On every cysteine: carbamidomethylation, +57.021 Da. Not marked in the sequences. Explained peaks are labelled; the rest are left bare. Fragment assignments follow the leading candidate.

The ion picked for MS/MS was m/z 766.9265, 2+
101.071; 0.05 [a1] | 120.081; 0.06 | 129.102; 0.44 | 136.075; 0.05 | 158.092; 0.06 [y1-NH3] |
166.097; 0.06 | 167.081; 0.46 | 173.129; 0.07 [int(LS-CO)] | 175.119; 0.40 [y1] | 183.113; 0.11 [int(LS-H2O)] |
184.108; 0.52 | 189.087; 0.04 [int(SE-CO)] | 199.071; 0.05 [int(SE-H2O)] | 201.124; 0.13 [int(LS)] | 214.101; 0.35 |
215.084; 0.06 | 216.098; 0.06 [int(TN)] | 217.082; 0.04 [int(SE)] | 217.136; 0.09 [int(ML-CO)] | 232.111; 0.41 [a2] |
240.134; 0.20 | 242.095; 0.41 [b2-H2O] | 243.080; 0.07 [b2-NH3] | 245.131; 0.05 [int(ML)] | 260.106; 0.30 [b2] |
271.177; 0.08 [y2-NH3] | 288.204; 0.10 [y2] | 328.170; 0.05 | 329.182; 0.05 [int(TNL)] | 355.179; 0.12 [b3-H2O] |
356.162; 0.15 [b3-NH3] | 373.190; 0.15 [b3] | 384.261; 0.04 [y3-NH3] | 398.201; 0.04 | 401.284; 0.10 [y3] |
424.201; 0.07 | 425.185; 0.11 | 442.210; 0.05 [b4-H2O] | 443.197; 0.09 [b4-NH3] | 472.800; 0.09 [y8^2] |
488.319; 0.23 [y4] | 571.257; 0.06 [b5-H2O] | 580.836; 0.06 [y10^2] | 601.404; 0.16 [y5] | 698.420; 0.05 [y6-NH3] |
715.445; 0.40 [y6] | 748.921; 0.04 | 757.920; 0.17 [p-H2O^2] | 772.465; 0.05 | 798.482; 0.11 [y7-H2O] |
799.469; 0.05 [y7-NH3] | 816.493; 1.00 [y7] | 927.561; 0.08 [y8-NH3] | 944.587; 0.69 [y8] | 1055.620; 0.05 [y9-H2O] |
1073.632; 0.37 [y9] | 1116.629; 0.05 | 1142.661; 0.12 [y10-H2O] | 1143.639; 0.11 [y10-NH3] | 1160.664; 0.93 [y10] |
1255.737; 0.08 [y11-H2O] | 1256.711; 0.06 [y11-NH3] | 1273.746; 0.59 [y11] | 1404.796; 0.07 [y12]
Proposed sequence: QMLSEKTNLSLLR
Conf.: 99%
PTMs: none; Formula: C65H117N19O21S; Error: -0.5 ppm; Cleavages seen: 12 of 12; Neutral mass: 1531.838 Da

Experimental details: The sample: run type: standard. Ion dissociation was performed by HCD. No biological sample was used; the peptides were synthesised.